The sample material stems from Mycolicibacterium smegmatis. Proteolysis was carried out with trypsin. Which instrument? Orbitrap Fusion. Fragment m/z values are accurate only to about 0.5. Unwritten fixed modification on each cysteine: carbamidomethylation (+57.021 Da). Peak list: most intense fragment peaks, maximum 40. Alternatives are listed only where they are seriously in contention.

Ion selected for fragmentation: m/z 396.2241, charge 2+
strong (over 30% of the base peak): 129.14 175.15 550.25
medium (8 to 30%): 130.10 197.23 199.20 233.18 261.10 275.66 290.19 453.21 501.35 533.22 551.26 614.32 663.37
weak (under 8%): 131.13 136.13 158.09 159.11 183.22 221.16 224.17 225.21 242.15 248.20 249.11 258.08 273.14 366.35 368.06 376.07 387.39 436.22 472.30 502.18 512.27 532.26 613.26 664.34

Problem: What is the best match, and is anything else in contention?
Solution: GAIDFLR
Estimated probability: 98%
Close rivals: none close

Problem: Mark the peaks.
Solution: 175.15 (y1) | 550.25 (y4) | 275.66 (y4++) | 663.37 (y5) | 129.14 (b2) | 242.15 (b3) | 158.09 (y1-NH3) | 532.26 (y4-H2O) | 533.22 (y4-NH3) | 224.17 (b3-H2O) | 387.39 (p-H2O++) | 551.26 (y4 M+1) | 664.34 (y5 M+1)

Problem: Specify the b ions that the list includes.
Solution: b2 and b3.

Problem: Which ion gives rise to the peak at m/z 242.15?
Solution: It is b3 at m/z 242.15: the first 3 residues (GAI), charge 1+.